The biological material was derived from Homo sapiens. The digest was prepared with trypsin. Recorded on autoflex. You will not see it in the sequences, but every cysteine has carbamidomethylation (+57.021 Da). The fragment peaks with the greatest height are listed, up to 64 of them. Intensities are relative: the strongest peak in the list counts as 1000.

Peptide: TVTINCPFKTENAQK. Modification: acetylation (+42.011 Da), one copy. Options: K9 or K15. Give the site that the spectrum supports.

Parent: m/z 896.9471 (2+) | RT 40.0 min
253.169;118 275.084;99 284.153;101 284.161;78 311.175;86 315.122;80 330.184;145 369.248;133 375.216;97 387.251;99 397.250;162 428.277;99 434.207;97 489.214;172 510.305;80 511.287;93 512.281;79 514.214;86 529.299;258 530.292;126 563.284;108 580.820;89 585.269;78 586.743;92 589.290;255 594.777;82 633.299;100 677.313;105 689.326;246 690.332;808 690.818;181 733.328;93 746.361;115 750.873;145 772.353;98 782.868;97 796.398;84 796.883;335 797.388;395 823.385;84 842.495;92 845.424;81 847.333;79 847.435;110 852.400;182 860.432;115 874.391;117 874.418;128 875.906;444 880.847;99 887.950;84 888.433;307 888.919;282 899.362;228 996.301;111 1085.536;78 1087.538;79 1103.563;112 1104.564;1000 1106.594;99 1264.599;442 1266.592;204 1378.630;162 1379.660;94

It is on K9, making the peptide TVTINCPFK[Acetyl]TENAQK. y5 at 589.290, y6 at 690.332 and b9 at 1103.563 will fit K9 but will not fit K15.

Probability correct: 90%
Peak identities: 284.161: b3-H2O, 397.250: b4-H2O, 511.287: b5-H2O, 529.299: b5, 589.290: y5, 689.326: b6, 690.332: y6, 746.361: y12^2, 750.873: b13-H2O^2, 796.883: y13^2, 797.388: y13^2+i, 860.432: y7, 887.950: p-H2O^2, 888.433: p-NH3^2, 1085.536: b9-H2O, 1087.538: y9-NH3, 1103.563: b9, 1104.564: y9, 1264.599: y10, 1378.630: y11